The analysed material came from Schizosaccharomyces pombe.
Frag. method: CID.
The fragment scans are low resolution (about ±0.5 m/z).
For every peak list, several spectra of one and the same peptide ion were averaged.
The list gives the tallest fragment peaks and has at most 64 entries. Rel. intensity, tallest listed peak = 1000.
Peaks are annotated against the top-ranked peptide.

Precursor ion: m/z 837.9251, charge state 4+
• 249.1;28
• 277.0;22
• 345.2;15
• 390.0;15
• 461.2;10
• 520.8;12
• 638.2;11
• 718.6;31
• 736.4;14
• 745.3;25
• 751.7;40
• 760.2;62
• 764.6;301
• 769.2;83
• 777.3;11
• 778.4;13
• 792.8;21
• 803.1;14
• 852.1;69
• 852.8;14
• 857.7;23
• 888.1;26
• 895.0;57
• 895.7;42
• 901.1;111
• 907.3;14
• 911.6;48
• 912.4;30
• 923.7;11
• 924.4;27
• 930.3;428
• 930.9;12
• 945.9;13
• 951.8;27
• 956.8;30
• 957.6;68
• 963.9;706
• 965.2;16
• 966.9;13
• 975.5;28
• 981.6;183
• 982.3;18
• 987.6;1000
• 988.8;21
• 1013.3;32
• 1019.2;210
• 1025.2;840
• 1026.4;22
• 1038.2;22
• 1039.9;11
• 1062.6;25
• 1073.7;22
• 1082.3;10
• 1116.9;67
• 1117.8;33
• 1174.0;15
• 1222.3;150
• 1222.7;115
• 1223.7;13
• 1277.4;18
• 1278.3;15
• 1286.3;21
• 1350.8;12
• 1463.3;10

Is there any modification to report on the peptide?
None to report.

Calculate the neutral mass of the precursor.
3347.671 Da [(m/z − 1.00728) × 4].

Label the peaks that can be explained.
| m/z | ion |
|---|---|
| 911.6 | y8 |
| 751.7 | y12^2 |
| 888.1 | y15^2 +SGE |
| 956.8 | y16^2 +H |
| 1038.2 | y17^2 +Y |
| 1073.7 | y18^2 +A |
| 745.3 | y19^3 +S |
| 1222.3 | y21^2 +PI |
| 1286.3 | y22^2 +Q |
| 901.1 | y23^3 +E |
| 963.9 | y25^3 +TS |
| 987.6 | y26^3 +A |
| 1025.2 | y27^3 +I |
| 277.0 | b2 +YL |
| 924.4 | b17^2 |
| 249.1 | a2 |
| 975.5 | a9 |
| 981.6 | y26-H2O^3 or y26-NH3^3 |
| 1019.2 | y27-H2O^3 or y27-NH3^3 |
| 912.4 | y8 M+1 |

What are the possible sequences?
YLIATSEQPISAYHSGEWFEKPSEQLPLK
Estimated confidence: firm, 99%
Other contenders: n/a